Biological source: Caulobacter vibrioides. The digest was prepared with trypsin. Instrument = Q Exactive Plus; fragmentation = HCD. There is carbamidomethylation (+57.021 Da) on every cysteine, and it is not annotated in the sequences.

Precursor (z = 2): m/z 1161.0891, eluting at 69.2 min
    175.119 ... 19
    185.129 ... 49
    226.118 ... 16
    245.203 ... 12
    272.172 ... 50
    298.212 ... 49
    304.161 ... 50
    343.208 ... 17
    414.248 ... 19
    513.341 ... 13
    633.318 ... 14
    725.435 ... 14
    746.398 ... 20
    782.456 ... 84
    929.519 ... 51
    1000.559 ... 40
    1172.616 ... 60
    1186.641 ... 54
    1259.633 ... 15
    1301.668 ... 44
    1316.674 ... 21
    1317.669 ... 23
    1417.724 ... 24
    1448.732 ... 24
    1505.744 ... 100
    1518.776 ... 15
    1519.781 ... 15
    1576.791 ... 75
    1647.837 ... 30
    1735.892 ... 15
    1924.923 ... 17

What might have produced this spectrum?
#1 ATALETSAAGFDWAFGPTLAAPR, 0.90

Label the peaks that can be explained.
175.119 is y1 | 185.129 is internal-AL | 226.118 is b3-H2O | 272.172 is y2 | 343.208 is y3 | 414.248 is y4 | 725.435 is y7 | 782.456 is y8 | 929.519 is y9 | 1000.559 is y10 | 1186.641 is y11 | 1301.668 is y12 | 1448.732 is y13 | 1505.744 is y14 | 1576.791 is y15 | 1647.837 is y16